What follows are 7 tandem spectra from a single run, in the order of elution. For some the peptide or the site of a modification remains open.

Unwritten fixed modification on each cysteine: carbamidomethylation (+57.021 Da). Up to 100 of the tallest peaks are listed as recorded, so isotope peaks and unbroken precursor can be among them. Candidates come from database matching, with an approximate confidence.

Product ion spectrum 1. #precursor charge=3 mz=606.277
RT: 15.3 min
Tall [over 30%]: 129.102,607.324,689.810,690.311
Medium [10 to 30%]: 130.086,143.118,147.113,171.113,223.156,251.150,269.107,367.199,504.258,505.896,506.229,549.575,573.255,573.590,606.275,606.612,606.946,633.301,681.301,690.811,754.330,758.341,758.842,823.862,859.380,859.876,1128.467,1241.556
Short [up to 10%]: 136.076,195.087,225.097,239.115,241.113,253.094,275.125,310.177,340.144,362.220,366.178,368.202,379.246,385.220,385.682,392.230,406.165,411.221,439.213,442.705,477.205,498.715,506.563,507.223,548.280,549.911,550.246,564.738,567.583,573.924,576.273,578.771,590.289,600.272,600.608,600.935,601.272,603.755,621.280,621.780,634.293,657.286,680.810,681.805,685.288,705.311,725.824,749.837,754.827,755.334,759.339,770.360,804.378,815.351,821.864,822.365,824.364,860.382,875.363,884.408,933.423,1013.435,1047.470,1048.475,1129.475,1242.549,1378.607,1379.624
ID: LAMHHVDENHEHGYK 0.75
What each peak is: 129.10: y1-H2O, 130.09: y1-NH3, 136.08: immonium Y, 147.11: y1, 310.18: y2, 340.14: internal AMH, 367.20: y3, 368.20: y3 isotope, 385.68: y6++, 406.17: internal MHH, 442.71: y7++, 477.21: internal AMHH, 498.72: y8-NH3++, 504.26: y4, 507.22: y8++, 564.74: y9++, 590.29: b5, 600.27: precursor-H2O+++, 600.61: precursor-NH3+++, 606.28: precursor+++, 606.61: precursor+++ isotope, 606.95: precursor+++ 2nd isotope, 633.30: y5, 657.29: b11++, 725.82: b12++, 754.33: b13++, 754.83: b13++ isotope, 755.33: b13++ 2nd isotope, 770.36: y6, 804.38: b7, 884.41: y7, 933.42: b8, 1013.44: y8, 1047.47: b9, 1048.48: b9 isotope, 1128.47: y9, 1129.48: y9 isotope

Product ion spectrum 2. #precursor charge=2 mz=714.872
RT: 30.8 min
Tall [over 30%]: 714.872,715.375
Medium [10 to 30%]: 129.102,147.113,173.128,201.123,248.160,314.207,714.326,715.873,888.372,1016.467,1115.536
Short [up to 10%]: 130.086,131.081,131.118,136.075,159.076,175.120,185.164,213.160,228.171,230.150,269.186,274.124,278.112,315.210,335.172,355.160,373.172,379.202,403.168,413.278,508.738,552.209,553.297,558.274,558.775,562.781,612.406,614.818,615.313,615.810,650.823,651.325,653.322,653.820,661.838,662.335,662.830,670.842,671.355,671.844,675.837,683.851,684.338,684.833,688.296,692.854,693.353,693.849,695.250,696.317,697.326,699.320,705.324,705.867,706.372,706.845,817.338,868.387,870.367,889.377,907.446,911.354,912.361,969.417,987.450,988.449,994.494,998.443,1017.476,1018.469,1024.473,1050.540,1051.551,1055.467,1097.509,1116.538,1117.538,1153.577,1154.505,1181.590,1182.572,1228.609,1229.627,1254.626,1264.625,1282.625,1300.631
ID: SLIVKAEGTEMTK + a sodium ion in place of a proton (+21.982 Da) (site open) 0.90
What each peak is: 129.10: y1-H2O, 130.09: y1-NH3, 131.08: internal GT-CO, 147.11: y1, 159.08: internal GT, 173.13: a2, 185.16: internal IV-CO, 201.12: b2, 213.16: internal IV, 228.17: internal VK, 230.15: y2-H2O, 248.16: y2, 314.21: b3, 315.21: b3 isotope, 379.20: y3, 413.28: b4, 508.74: y9++, 558.27: y10++, 558.78: y10++ isotope, 612.41: b6, 614.82: y11++, 615.31: y11++ isotope, 615.81: y11++ 2nd isotope, 671.36: y12++, 688.30: y6, 705.87: precursor-H2O++, 706.37: precursor-H2O++ isotope, 714.87: precursor++, 715.38: precursor++ isotope, 715.87: precursor++ 2nd isotope, 817.34: y7, 870.37: y8-H2O, 888.37: y8, 889.38: y8 isotope, 998.44: y9-H2O, 1016.47: y9, 1017.48: y9 isotope, 1050.54: b10, 1051.55: b10 isotope, 1115.54: y10, 1116.54: y10 isotope, 1117.54: y10 2nd isotope, 1181.59: b11, 1228.61: y11, 1264.63: b12-H2O, 1282.63: b12

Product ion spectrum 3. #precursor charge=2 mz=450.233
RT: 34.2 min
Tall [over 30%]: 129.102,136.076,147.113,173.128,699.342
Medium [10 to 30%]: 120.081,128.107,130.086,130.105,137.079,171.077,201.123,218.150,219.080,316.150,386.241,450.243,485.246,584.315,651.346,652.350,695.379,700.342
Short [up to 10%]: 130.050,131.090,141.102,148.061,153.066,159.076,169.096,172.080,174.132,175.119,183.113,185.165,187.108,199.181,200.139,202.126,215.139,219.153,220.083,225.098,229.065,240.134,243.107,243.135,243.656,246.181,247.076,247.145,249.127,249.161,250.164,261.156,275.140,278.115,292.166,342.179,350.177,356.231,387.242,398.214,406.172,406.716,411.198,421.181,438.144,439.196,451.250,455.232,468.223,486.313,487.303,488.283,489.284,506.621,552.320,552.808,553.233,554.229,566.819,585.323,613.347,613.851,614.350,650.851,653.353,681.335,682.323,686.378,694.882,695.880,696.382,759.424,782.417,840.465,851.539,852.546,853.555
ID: SLDVSHNK 0.99
Formula: C37H62N12O14 | Monoisotopic mass: 898.4508 Da | Matched intensity: 48% | Cleavages seen: 7 of 7 | Species: Dicentrarchus labrax
What each peak is: 129.10: y1-H2O, 130.09: y1-NH3, 130.11: y1-H2O isotope, 131.09: y1-NH3 isotope, 147.11: y1, 173.13: a2, 174.13: a2 isotope, 183.11: b2-H2O, 201.12: b2, 202.13: b2 isotope, 261.16: y2, 316.15: b3, 350.18: y6++, 398.21: y3, 406.72: y7++, 439.20: internal DVSH, 468.22: y4-NH3, 485.25: y4, 584.32: y5, 585.32: y5 isotope, 681.34: y6-H2O, 699.34: y6, 700.34: y6 isotope

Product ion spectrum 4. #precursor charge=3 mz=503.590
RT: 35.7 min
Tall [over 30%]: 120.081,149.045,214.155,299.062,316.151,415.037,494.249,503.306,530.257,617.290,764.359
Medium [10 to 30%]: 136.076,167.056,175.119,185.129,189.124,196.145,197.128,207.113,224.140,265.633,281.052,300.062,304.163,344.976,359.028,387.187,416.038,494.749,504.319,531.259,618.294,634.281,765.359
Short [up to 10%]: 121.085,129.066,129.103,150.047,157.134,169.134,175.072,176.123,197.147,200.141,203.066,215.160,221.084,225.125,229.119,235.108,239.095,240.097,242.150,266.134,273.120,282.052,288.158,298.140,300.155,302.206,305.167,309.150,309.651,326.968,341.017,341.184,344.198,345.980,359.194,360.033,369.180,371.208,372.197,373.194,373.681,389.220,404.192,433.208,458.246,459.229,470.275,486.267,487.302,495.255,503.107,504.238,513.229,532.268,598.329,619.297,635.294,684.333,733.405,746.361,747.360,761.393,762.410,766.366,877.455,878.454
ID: RAIEQYLTENDR via the M+1 peak 0.90
Formula: C63H102N20O23 | Monoisotopic mass: 1506.7427 Da | Matched intensity: 7% | Cleavages seen: 6 of 11 | Species: Dicentrarchus labrax
What each peak is: 136.08: immonium Y, 175.12: y1, 176.12: y1 isotope, 273.12: y2-NH3, 372.20: b6-H2O++, 404.19: y3, 470.28: b4, 598.33: b5, 634.28: y5, 733.41: a6, 747.36: y6, 761.39: b6

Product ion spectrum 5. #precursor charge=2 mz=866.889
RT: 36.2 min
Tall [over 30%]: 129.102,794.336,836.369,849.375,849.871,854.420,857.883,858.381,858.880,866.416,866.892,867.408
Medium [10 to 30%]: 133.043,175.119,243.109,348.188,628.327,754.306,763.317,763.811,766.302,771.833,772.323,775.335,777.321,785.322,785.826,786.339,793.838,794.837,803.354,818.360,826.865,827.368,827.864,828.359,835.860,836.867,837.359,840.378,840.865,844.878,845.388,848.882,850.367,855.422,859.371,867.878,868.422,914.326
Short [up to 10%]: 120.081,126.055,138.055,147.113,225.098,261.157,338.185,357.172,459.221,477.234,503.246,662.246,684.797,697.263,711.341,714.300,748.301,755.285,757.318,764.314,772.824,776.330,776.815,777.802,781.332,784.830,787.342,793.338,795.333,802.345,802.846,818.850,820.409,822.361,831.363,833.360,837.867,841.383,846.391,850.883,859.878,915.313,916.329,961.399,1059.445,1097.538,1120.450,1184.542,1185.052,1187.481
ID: QNLKEDETFIESNK with a calcium ion in place of two protons (+37.947 Da); the site is not settled 0.90
Species: Dicentrarchus labrax
What each peak is: 120.08: immonium F, 129.10: y1-H2O, 147.11: y1, 225.10: b2-H2O, 243.11: b2, 261.16: y2, 338.19: b3-H2O, 348.19: y3, 459.22: y4-H2O, 477.23: y4, 684.80: b11-NH3++, 748.30: b6-H2O, 766.30: b6, 784.83: b13-H2O++, 785.32: b13-NH3++, 785.83: b13-NH3++ isotope, 793.84: b13++, 794.34: y13-NH3++, 794.84: y13-NH3++ isotope, 795.33: y13-NH3++ 2nd isotope, 802.85: y13++, 820.41: y7-H2O, 857.88: precursor-H2O++, 858.38: precursor-NH3++, 858.88: precursor-NH3++ isotope, 866.89: precursor++, 1120.45: y9

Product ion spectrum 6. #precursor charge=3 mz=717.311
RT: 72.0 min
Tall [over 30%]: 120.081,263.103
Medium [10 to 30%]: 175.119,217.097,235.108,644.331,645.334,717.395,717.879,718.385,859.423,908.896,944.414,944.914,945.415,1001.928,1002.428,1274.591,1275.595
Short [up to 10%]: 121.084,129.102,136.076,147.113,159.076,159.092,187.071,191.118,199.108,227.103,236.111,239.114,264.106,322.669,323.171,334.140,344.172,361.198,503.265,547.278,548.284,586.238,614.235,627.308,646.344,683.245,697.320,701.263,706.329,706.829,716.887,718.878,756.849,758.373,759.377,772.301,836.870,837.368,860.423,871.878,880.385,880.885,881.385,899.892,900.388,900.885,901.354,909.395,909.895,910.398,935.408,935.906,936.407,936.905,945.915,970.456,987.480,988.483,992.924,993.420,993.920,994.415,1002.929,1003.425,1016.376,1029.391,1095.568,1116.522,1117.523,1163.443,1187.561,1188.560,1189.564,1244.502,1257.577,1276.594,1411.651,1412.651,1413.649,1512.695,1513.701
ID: FDAGSCTHSAEQTNPWWR 0.99
Formula: C93H128N28O30S | Monoisotopic mass: 2148.9072 Da | Matched intensity: 83% | Cleavages seen: 17 of 17 | Species: Dicentrarchus labrax
What each peak is: 120.08: immonium F, 121.08: immonium F isotope, 159.08: internal SA, 159.09: immonium W, 175.12: y1, 187.07: internal DA, 235.11: a2, 236.11: a2 isotope, 239.11: internal TH, 263.10: b2, 264.11: b2 isotope, 322.67: y4++, 323.17: y4++ isotope, 334.14: b3, 344.17: y2-NH3, 361.20: y2, 547.28: y3, 548.28: y3 isotope, 627.31: y4-NH3, 644.33: y4, 645.33: y4 isotope, 697.32: y11-H2O++, 706.33: y11++, 706.83: y11++ isotope, 756.85: y12++, 758.37: y5, 759.38: y5 isotope, 836.87: y13++, 837.37: y13++ isotope, 859.42: y6, 860.42: y6 isotope, 871.88: y14-NH3++, 880.39: y14++, 880.89: y14++ isotope, 881.39: y14++ 2nd isotope, 899.89: y15-H2O++, 900.39: y15-NH3++, 900.89: y15-NH3++ isotope, 908.90: y15++, 909.40: y15++ isotope, 909.90: y15++ 2nd isotope, 910.40: y15++ 3rd isotope, 935.41: y16-H2O++, 935.91: y16-NH3++, 936.41: y16-NH3++ isotope, 936.91: y16-NH3++ 2nd isotope, 944.41: y16++, 944.91: y16++ isotope, 945.42: y16++ 2nd isotope, 945.92: y16++ 3rd isotope, 970.46: y7-NH3, 987.48: y7, 988.48: y7 isotope, 992.92: y17-H2O++, 993.42: y17-NH3++, 993.92: y17-NH3++ isotope, 994.42: y17-NH3++ 2nd isotope, 1001.93: y17++, 1002.43: y17++ isotope, 1002.93: y17++ 2nd isotope, 1003.43: y17++ 3rd isotope, 1116.52: y8, 1117.52: y8 isotope, 1163.44: b11, 1187.56: y9, 1188.56: y9 isotope, 1189.56: y9 2nd isotope, 1274.59: y10, 1275.60: y10 isotope, 1276.59: y10 2nd isotope, 1411.65: y11, 1412.65: y11 isotope, 1413.65: y11 2nd isotope, 1512.70: y12, 1513.70: y12 isotope

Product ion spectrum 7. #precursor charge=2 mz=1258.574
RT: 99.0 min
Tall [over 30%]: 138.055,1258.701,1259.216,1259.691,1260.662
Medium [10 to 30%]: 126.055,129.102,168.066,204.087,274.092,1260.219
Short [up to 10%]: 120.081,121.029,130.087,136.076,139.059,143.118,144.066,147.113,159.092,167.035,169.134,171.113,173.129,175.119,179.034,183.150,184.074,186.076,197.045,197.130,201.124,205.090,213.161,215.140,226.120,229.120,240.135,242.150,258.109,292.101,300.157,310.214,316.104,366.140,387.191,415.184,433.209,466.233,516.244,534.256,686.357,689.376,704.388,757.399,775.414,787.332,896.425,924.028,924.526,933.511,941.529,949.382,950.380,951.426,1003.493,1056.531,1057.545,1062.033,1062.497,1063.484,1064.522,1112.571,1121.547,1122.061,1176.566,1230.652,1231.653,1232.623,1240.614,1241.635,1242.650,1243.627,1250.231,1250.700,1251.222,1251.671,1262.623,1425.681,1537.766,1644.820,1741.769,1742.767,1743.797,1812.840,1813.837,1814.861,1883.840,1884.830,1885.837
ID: TVADFVAAGGSDYSLIFDNCHLGS 0.70
What each peak is: 120.08: immonium F, 136.08: immonium Y, 173.13: a2, 201.12: b2, 387.19: b4, 516.24: b5-H2O, 534.26: b5, 686.36: b7-H2O, 757.40: b8-H2O, 775.41: b8, 949.38: y8, 950.38: y8 isotope, 1062.50: y9, 1425.68: y12, 1741.77: y16, 1742.77: y16 isotope, 1883.84: y18, 1884.83: y18 isotope, 1885.84: y18 2nd isotope

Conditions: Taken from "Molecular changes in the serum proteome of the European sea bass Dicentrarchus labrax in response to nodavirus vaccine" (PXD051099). Origin (species): Dicentrarchus labrax. The study characterises the serum proteome of European sea bass by shotgun proteomics and compares serum from fish vaccinated against red-spotted grouper nervous necrosis nodavirus (RGNNV) with serum from unvaccinated fish. The protease here was trypsin. For these measurements the instrument was Orbitrap Exploris 480.